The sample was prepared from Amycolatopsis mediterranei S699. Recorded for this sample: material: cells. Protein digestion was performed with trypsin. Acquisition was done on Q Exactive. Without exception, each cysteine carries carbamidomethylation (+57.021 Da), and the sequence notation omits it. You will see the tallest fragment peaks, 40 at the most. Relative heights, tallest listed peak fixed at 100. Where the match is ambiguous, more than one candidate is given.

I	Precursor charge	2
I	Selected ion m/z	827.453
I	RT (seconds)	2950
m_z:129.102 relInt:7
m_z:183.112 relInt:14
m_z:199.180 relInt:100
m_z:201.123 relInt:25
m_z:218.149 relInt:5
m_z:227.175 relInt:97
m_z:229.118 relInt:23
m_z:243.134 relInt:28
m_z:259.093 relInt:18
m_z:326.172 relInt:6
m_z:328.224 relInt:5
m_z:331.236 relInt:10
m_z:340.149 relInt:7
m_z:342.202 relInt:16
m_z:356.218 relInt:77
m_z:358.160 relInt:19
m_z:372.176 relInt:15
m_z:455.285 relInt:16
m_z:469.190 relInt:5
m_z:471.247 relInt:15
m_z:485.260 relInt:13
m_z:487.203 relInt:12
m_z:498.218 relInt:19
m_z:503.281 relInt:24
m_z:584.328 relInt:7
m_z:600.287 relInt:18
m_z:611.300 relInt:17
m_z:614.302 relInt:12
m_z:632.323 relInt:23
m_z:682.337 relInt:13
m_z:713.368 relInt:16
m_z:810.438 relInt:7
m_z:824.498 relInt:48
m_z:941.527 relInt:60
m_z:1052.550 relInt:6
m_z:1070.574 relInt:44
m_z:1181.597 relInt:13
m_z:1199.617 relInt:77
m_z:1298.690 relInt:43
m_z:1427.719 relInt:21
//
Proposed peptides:
- LLEVEELPVEGDLAK 0.99
Calculated mass: 1652.8873 Da
Backbone bonds with an ion: 9 of 14
Source protein: GntR family transcriptional regulator (RAM_44055, A0A9R0UDY9)
Protein's organism: Amycolatopsis mediterranei
Precursor neutral mass: 1652.891 Da
Order taken from the database: L7-V9, G11-D12, A14-K15
What each peak is:
mz,ion
129.102,y1-H2O+
199.180,a2+
201.123,y2-NH3+
218.149,y2+
227.175,b2+
229.118,internal-EV
243.134,internal-LE
259.093,internal-EE
326.172,internal-PVE
328.224,a3+
331.236,y3+
340.149,internal-EVE-H2O
342.202,internal-LEV
356.218,b3+
358.160,internal-EVE
372.176,internal-EEL
455.285,b4+
471.247,internal-LEVE
487.203,internal-EVEE
498.218,internal-PVEGD
503.281,y5+
584.328,b5+
611.300,internal-PVEGDL
632.323,y6+
713.368,b6+
810.438,y8-H2O+
941.527,y9+
1070.574,y10+
1181.597,y11-H2O+
1199.617,y11+
1298.690,y12+
1427.719,y13+